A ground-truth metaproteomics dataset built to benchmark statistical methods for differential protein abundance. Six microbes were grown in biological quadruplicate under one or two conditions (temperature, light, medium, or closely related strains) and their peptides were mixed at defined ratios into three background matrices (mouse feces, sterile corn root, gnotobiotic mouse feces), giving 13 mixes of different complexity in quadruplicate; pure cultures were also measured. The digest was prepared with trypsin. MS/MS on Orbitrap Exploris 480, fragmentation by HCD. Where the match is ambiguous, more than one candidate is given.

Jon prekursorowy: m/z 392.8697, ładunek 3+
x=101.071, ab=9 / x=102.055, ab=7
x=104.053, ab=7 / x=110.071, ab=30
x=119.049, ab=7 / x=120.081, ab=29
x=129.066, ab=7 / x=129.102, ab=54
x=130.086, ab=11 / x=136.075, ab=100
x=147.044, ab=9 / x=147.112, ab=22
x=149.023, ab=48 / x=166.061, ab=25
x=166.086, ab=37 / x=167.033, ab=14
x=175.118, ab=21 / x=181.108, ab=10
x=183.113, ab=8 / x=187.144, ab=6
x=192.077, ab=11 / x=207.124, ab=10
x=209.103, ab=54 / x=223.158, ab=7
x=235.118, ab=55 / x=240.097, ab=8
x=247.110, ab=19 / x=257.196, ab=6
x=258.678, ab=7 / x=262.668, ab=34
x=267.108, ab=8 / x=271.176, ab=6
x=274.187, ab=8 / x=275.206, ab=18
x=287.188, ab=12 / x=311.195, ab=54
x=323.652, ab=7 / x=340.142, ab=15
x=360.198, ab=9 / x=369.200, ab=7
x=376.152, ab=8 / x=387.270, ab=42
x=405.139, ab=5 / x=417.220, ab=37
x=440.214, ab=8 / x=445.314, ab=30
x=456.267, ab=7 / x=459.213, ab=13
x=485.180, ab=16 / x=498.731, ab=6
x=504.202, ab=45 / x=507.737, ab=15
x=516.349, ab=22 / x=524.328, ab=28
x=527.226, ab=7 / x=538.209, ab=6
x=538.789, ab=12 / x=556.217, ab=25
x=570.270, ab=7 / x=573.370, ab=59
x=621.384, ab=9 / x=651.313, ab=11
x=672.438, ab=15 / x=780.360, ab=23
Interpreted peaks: 175.118: y1, 274.187: y2, 387.270: y3, 524.328: y4, 262.668: y4++, 621.384: y5, 311.195: y5++, 209.103: b2, 340.142: b3, 556.217: b5, 360.198: y6-NH3++, 538.209: b5-H2O, 181.108: a2, 485.180: HMTD internal, 104.053: imm. M, 110.071: imm. H
Match: AHMTDPHIVR
ID confidence: high
Calculated mass: 1175.5870 Da; Precursor error: +0.3 ppm; Share of listed intensity explained: 29%; Backbone bonds with an ion: 7 of 9
Further peaks fit a co-eluting peptide: VM[+15.9949]EQVGAGIKK, 3+, precursor 392.55. Ions: 147.112: y1, 247.110: b2, 275.206: y2, 376.152: b3, 445.314: y4, 516.349: y5, 573.370: y6, 672.438: y7